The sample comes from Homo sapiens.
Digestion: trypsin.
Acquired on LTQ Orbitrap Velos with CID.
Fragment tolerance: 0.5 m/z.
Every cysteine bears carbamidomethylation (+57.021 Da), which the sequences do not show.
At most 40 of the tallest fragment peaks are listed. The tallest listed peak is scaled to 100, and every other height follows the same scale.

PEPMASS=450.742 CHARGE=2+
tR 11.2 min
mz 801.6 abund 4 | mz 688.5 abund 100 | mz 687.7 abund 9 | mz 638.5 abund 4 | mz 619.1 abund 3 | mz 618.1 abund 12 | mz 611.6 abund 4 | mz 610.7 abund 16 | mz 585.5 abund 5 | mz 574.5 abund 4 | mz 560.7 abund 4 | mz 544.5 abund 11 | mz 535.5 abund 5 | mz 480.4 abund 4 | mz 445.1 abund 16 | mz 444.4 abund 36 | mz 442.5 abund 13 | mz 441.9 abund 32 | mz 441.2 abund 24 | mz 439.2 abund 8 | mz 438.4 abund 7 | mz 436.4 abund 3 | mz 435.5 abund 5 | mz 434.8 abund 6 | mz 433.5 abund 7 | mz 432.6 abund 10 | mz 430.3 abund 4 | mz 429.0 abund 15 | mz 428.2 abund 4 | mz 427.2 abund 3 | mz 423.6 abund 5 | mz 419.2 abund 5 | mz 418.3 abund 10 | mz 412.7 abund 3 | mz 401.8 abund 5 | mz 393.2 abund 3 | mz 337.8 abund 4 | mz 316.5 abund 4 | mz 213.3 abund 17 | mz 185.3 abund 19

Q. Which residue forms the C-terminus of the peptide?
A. It is lysine (K).

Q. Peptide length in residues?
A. Residues: 7.

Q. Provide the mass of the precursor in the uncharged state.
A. 899.469 Da. Working: subtract the proton mass 1.00728 from the m/z, then multiply by 2.

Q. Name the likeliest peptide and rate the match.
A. VINEEYK[Label:13C(6)]
Estimated confidence: 0.99

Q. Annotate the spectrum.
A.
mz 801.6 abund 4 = y6 | mz 688.5 abund 100 = y5 | mz 687.7 abund 9 = unassigned | mz 638.5 abund 4 = unassigned | mz 619.1 abund 3 = unassigned | mz 618.1 abund 12 = unassigned | mz 611.6 abund 4 = unassigned | mz 610.7 abund 16 = unassigned | mz 585.5 abund 5 = b5 | mz 574.5 abund 4 = y4 | mz 560.7 abund 4 = unassigned | mz 544.5 abund 11 = unassigned | mz 535.5 abund 5 = unassigned | mz 480.4 abund 4 = unassigned | mz 445.1 abund 16 = unassigned | mz 444.4 abund 36 = unassigned | mz 442.5 abund 13 = unassigned | mz 441.9 abund 32 = prec-H2O(2+) | mz 441.2 abund 24 = unassigned | mz 439.2 abund 8 = b4-NH3 | mz 438.4 abund 7 = b4-H2O | mz 436.4 abund 3 = unassigned | mz 435.5 abund 5 = unassigned | mz 434.8 abund 6 = unassigned | mz 433.5 abund 7 = unassigned | mz 432.6 abund 10 = unassigned | mz 430.3 abund 4 = unassigned | mz 429.0 abund 15 = unassigned | mz 428.2 abund 4 = unassigned | mz 427.2 abund 3 = unassigned | mz 423.6 abund 5 = unassigned | mz 419.2 abund 5 = unassigned | mz 418.3 abund 10 = unassigned | mz 412.7 abund 3 = unassigned | mz 401.8 abund 5 = unassigned | mz 393.2 abund 3 = unassigned | mz 337.8 abund 4 = unassigned | mz 316.5 abund 4 = y2 | mz 213.3 abund 17 = b2 | mz 185.3 abund 19 = a2

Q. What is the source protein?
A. Histone-binding protein RBBP4 (RBBP4, Q09028), residues 16 to 22 (shared; other genes: 1).

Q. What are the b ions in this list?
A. b2 and b5.

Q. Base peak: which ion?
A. The peak at m/z 688.5 is y5: the last 5 residues (NEEYK), charge 1+.

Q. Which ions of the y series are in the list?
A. y2, y4, y5 and y6.